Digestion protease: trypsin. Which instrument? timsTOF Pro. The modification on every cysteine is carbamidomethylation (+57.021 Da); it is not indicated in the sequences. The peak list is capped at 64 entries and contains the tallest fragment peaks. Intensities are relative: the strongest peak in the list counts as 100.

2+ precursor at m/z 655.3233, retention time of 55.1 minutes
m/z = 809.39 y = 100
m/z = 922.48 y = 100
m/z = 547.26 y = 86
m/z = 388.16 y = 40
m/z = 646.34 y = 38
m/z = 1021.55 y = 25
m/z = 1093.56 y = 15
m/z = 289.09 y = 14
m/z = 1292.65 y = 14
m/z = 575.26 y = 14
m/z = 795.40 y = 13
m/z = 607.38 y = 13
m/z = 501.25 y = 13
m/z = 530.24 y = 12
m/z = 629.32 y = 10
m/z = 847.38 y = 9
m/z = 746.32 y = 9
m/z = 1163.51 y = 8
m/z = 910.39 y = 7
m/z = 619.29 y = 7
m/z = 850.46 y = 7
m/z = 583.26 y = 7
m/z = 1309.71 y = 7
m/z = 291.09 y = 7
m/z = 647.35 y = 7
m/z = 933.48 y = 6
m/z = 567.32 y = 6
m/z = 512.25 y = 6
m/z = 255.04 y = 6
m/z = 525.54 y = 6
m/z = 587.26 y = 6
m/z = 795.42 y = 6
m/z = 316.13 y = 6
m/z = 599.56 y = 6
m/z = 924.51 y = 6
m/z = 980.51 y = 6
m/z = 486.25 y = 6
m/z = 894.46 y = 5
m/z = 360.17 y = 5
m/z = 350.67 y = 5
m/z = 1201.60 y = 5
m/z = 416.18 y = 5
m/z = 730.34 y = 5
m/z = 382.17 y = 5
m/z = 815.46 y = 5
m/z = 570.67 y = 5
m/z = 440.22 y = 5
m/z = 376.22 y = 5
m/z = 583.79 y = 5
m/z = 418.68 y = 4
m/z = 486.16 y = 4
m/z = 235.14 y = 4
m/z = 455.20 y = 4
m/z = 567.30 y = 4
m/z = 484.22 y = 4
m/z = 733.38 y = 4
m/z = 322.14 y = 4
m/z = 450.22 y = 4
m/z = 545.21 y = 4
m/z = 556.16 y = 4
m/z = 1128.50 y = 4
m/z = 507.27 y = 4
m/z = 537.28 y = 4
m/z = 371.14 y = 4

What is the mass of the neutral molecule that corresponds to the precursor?
Evaluating 2 × (m/z − 1.00728) gives 1308.632 Da.

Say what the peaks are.
450.22 is y4 | 547.26 is y5 | 646.34 is y6 | 809.39 is y7 | 922.48 is y8 | 1021.55 is y9 | 289.09 is b2 | 388.16 is b3 | 501.25 is b4 | 530.24 is y5-NH3 | 371.14 is b3-NH3 | 484.22 is b4-NH3 | 360.17 is a3 | 376.22 is int VLY

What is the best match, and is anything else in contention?
* CQVLYVPGMSR	0.99